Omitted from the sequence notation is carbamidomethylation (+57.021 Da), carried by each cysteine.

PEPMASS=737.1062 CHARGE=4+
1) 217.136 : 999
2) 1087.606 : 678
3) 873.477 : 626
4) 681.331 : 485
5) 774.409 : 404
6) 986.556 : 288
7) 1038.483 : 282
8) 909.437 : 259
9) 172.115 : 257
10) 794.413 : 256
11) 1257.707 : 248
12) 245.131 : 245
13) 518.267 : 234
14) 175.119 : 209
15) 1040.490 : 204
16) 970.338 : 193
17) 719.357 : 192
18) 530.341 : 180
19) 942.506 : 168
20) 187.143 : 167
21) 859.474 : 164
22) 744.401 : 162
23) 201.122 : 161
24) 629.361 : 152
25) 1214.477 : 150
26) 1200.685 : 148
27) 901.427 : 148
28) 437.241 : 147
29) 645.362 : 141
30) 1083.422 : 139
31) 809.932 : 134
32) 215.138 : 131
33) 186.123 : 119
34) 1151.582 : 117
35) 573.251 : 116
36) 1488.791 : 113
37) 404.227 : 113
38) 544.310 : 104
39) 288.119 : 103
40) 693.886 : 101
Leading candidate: MLSSCCKMTDIMTEGITIVEDINKR [99%]
Molecular formula: C120H209N33O42S5
Monoisotopic mass: 2944.3836 Da
Share of listed intensity explained: 61%
Bonds covered: 14 of 24
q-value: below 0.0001
From protein: Syntaxin-binding protein 1 (Stxbp1, O08599)
Stretches of unproven order: M1-L2, S3-D10, I22-K24
What each peak is: y1 (175.119), internal-IT-CO (187.143), internal-LS (201.122), internal-IT (215.138), a2 (217.136), b2 (245.131), internal-TEG (288.119), y7^2 (437.241), y4 (530.341), y9^2 (544.310), y11^2 (629.361), y5 (645.362), y12^2 (693.886), y13^2 (744.401), y6 (774.409), y14^2 (809.932), y7 (873.477), y8 (986.556), y9 (1087.606), y10 (1200.685), b10 (1214.477), y11 (1257.707)

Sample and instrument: The sample comes from Mus musculus. The enzyme used for digestion was trypsin. Spectra were recorded on Orbitrap Fusion Lumos using HCD fragmentation.